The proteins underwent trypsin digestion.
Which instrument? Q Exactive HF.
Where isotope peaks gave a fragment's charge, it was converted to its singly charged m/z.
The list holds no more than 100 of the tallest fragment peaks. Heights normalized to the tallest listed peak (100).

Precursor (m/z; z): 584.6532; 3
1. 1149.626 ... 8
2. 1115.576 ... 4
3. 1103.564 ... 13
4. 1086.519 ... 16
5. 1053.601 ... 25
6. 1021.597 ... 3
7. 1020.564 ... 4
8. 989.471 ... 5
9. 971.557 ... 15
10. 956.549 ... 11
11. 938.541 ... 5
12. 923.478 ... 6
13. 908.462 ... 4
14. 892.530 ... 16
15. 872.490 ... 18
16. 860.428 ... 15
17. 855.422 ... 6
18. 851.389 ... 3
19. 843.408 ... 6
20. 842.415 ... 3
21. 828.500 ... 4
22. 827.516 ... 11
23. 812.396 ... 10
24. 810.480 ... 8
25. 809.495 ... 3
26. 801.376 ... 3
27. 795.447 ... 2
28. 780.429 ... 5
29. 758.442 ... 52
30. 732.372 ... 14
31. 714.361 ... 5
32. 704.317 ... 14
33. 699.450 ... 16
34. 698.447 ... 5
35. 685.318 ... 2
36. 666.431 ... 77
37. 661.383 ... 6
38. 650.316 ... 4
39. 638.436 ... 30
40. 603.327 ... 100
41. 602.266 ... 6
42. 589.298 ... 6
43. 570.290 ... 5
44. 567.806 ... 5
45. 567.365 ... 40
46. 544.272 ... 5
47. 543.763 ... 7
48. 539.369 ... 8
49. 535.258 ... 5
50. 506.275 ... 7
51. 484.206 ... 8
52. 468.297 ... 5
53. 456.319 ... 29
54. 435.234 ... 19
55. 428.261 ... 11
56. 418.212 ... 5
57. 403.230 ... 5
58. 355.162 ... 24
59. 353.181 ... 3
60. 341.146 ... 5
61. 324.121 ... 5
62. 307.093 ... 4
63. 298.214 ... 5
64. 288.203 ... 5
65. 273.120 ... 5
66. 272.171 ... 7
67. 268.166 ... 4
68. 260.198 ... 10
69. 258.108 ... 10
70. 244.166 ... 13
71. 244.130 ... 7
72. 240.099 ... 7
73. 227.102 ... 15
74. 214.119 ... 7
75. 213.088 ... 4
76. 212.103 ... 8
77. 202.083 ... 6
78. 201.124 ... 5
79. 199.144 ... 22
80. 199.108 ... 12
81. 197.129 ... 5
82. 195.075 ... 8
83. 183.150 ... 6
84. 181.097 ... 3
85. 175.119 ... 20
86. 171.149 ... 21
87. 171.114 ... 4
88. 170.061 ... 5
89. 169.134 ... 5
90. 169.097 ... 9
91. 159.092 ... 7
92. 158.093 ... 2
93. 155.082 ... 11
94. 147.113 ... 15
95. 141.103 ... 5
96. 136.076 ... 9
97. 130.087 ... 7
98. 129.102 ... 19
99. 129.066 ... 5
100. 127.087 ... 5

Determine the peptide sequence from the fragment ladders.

The precursor at m/z 584.6532, charge 3+, has a neutral mass of 1750.938 Da.

With water plus a proton (19.018) as the starting point, the y ladder from the C-terminus reads:
y1 175.119: +156.101 = R
y3 435.234: +260.115 = perhaps L/I + M(+15.99), or P + Y (order unknown)
y4 506.275: +71.041 = A
y5 603.327: +97.052 = P
y6 732.372: +129.045 = E
y7 860.428: +128.056 = Q
y8 989.471: +129.043 = E
y9 1086.519: +97.048 = P
Difference between MH+ and the last y ion: 665.43 = a gap of unknown composition

b ions in order from the N-terminus, measured from a proton (1.007):
b(n) 468.297: +467.290 = a gap of unknown composition
b(n) 567.365: +99.068 = V
b(n) 666.431: +99.066 = V
b(n) 892.530: +226.099 = perhaps E + P (order unknown)
b(n) 1149.626: +257.096 = perhaps C(+57.02) + P, or E + Q (order unknown)

The steps fix [467.290]VVPEQEPA[260.115]R, where a mass stands for residues that they leave open.

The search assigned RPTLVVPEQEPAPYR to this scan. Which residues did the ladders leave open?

467.290 = RPTL (calculated 467.286)
260.115 = PY (calculated 260.116)
Whole peptide: calculated 1750.937 Da, measured 1750.938.

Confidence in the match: 99%
Annotated peaks:
ion	m/z
immonium Y	136.076
y1-NH3	158.093
y1	175.119
internal PEQ	355.162
y3-NH3	418.212
y3	435.234
b4	468.297
internal PEQE	484.206
y4	506.275
y9-NH3 2+	535.258
a5	539.369
y9 2+	543.763
b5	567.365
y5	603.327
a6	638.436
b6	666.431
y6-H2O	714.361
y6	732.372
b14-H2O 2+	780.429
y7-H2O	842.415
y7-NH3	843.408
y7	860.428
b8	892.530
y8	989.471
y9	1086.519
b10	1149.626